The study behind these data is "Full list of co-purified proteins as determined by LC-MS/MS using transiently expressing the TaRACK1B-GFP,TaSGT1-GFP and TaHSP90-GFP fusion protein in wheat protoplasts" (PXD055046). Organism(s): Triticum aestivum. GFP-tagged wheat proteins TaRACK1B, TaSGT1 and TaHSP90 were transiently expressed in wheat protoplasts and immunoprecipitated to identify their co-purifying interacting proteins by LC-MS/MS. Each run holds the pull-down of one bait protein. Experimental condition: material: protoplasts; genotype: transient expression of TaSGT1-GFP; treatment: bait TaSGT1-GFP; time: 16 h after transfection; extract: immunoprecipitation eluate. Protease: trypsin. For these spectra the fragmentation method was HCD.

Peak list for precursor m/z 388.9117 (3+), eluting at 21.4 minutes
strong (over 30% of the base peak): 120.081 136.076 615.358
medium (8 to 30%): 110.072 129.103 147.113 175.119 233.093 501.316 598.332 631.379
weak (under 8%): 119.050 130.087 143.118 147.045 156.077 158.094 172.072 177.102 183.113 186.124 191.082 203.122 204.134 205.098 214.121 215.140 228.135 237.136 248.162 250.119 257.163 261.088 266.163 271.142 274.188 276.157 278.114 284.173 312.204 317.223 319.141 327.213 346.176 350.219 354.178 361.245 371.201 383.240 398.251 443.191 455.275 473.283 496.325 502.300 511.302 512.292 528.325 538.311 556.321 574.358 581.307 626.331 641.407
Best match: RGLAGTILVHK, fairly high
Monoisotopic mass: 1163.7139 Da | Backbone bonds with an ion: 8 of 10 | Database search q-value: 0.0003 | Precursor neutral mass: 1163.713 Da
Fragment assignments:
  110.072 imm(H)
  129.103 y1-H2O
  130.087 y1-NH3
  147.113 y1
  266.163 y2-H2O
  284.173 y2
  327.213 b3
  383.240 y3
  398.251 b4
  455.275 b5
  496.325 y4
  528.325 a6
  538.311 b6-H2O
  556.321 b6
Probably co-isolated: FGNVITK (2+), giving b2 205.098, y2 248.162, b3 319.141, y3 361.245, y5 574.358, y6 631.379